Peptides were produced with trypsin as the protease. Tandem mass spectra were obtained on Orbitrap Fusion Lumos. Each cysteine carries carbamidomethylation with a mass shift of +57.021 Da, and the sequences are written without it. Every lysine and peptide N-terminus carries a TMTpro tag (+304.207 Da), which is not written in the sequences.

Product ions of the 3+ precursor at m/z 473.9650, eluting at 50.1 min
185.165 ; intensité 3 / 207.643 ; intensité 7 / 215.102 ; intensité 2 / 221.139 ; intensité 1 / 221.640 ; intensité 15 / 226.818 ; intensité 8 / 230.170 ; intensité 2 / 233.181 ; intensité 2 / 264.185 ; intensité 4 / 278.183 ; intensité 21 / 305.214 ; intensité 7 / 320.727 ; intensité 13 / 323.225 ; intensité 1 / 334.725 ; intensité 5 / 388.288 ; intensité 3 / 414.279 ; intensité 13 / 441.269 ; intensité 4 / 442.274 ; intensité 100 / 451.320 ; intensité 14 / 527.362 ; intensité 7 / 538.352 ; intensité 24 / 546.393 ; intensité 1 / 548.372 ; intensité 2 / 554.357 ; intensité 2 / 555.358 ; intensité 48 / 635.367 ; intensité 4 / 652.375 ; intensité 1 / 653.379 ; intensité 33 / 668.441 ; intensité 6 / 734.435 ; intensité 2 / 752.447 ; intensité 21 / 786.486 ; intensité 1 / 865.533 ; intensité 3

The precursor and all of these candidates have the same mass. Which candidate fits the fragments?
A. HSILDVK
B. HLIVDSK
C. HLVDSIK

B.

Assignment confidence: very strong
Identified fragments:
| m/z | ion |
|---|---|
| 451.32 | y1+ |
| 538.35 | y2+ |
| 653.38 | y3+ |
| 752.45 | y4+ |
| 865.53 | y5+ |
| 442.27 | b1+ |
| 221.64 | b1++ |
| 555.36 | b2+ |
| 278.18 | b2++ |
| 668.44 | b3+ |
| 334.73 | b3++ |
| 635.37 | y3-H2O+ |
| 734.44 | y4-H2O+ |
| 414.28 | a1+ |
| 527.36 | a2+ |
| 215.10 | int. VD |
| 441.27 | int. LIVD |
| 305.21 | tag ion |